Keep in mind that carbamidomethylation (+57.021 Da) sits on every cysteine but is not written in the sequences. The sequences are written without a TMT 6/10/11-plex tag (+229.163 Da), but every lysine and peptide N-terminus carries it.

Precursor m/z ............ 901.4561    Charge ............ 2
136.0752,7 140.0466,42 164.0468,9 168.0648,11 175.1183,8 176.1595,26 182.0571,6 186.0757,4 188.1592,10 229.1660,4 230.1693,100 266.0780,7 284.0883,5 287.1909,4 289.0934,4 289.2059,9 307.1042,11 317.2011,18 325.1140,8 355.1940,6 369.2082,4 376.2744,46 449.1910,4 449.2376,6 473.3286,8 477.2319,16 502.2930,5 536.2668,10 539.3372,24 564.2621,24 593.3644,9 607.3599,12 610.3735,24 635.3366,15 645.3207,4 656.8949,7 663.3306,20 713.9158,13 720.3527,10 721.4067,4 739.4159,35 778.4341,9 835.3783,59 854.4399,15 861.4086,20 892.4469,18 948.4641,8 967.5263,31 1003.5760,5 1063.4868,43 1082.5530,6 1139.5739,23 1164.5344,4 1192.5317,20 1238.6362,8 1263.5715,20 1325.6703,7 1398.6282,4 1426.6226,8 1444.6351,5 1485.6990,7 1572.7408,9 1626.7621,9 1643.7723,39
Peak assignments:
* 230.1693 = cleaved tag
* 835.3783 = b6+
* 376.2744 = y1+
* 1063.4868 = b8+
* 739.4159 = y4+
* 967.5263 = y6+
* 539.3372 = y2+
* 564.2621 = b3+
* 610.3735 = y3+
* 1139.5739 = y8+
* 1192.5317 = b9+
* 1263.5715 = b10+
* 663.3306 = b4+
* 317.2011 = b1+
* 892.4469 = prec-H2O++
* 477.2319 = b2+
* 635.3366 = a4+
* 854.4399 = y5+
* 536.2668 = a3+
* 720.3527 = b5+
* 289.2059 = a1+
* 1238.6362 = y9+
* 1426.6226 = b11+
* 948.4641 = b7+
* 1325.6703 = y10+
* 136.0752 = immonium Y
* 1485.6990 = y11+
* 449.2376 = a2+
* 1082.5530 = y7+
* 1164.5344 = a9+
* 721.4067 = y4-H2O+
* 1398.6282 = a11+
* 645.3207 = b4-H2O+
Assignment: SCSVGDIDEAYK
ID confidence: 0.99
Modified residues: only the fixed ones
Monoisotopic mass: 1800.8970 Da
Precursor mass error: +0.4 ppm
Backbone bonds with an ion: 11 of 11
Protein match: Replication factor C subunit 2 (NEMVEDRAFT_v1g209082, A7SA25)
Position in protein: 286-297
Order taken from the database: none

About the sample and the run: Biological source: Nematostella vectensis. Recorded for this sample: material: decellularized mesoglea (extracellular matrix). Digestion of the proteins employed trypsin. Tandem mass spectra were obtained on Q Exactive.